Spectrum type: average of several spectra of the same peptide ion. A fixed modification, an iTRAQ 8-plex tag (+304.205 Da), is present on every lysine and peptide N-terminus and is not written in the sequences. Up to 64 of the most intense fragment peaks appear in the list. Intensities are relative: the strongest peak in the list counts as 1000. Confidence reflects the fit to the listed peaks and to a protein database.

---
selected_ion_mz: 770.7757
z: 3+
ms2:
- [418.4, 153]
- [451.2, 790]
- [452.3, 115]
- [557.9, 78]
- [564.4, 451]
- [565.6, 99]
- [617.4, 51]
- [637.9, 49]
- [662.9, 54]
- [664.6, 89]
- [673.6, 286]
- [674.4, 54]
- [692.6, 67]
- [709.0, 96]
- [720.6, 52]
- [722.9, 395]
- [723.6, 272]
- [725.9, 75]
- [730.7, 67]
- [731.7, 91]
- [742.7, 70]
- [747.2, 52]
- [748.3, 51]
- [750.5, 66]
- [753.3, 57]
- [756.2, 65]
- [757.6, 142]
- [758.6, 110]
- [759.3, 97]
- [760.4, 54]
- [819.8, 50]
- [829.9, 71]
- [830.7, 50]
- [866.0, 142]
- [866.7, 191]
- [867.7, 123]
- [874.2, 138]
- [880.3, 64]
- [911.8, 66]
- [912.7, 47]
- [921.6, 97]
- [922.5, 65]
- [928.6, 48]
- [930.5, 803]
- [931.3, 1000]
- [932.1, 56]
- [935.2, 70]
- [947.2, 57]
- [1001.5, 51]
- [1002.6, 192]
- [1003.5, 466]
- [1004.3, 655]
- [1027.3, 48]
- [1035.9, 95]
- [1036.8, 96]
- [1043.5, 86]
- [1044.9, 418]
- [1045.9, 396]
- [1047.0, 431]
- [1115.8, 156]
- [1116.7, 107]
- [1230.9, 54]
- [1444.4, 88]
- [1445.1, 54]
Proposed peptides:
1. IAQLNSAIDDVSSQLK	very high, 99%
Calculated mass: 2309.3052 Da | Cleavages seen: 10 of 15 | Stretches of unproven order: L4-A7
Annotation:
  930.5 b15^2
  451.2 y1
  564.4 y2
  722.9 b11^2
  673.6 b10^2
  1002.6 b7
  866.7 y5
  1115.8 b8
  418.4 b1
  757.6 b12-18^2
  874.2 b14^2
  867.7 y5 iso1
  452.3 y1 iso1
  1116.7 b8 iso1
  921.6 b15-18^2
  664.6 b10-18^2
  692.6 y3
  911.8 y14^2
  947.2 y15^2
  674.4 y3-18
  617.4 b3

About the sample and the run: In terms of species, the sample is from Arabidopsis thaliana. Ion dissociation was performed by CID. Expect fragment mass errors of up to 0.5 m/z.